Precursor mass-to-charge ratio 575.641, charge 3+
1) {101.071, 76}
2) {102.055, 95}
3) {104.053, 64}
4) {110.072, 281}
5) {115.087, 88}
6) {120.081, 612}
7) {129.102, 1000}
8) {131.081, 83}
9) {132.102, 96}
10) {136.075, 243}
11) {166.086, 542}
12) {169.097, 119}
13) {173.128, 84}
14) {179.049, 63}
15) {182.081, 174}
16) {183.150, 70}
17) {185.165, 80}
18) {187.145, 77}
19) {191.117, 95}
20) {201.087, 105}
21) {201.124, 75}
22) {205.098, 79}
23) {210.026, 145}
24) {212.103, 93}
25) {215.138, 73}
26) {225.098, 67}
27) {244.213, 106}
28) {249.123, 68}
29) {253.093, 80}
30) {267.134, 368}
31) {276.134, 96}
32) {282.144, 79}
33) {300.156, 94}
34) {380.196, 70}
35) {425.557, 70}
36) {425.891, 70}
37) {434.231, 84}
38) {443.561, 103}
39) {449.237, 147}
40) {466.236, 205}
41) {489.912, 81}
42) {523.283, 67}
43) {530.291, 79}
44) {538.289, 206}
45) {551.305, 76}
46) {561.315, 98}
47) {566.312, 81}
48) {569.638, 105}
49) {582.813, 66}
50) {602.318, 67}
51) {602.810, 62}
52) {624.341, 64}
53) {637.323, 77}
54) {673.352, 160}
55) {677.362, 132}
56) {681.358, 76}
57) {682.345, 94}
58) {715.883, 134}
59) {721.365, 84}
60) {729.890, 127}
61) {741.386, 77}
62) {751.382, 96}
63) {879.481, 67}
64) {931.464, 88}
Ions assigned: {"immonium H": 110.07, "immonium F": 120.08, "y1": 166.09, "a2": 225.10, "y2-H2O": 249.12, "b2": 253.09, "y2": 267.13, "y10²⁺": 523.28, "y5-H2O": 530.29, "precursor-H2O³⁺": 569.64, "y12²⁺": 602.32, "b13²⁺": 673.35, "b14²⁺": 729.89, "y7-H2O": 741.39, "b7": 751.38, "b8": 879.48}
Proposed sequence: DHLRSAAKSPNPALTF (confident)
Modified residues: none
Chemical formula: C76H121N23O23
Monoisotopic mass: 1723.9006 Da
Intensity explained: 34%
Cleavages seen: 8 of 15
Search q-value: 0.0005
Protein match: Isoform 2 of Pleckstrin homology-like domain family B member 1 (PHLDB1, Q86UU1-2)
Position in protein: 1266-1281
Organism: Homo sapiens

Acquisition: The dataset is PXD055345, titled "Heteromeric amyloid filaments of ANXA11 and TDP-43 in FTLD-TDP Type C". organism=Homo sapiens. Recorded for this sample: material: prefrontal cortex, sarkosyl-insoluble filament extract; clinical group: FTLD-TDP type C; extract: sarkosyl-insoluble, chymotrypsin digest; fraction: 4. Protein digestion was performed with chymotrypsin. Note that the data were acquired on Q Exactive Plus with HCD fragmentation.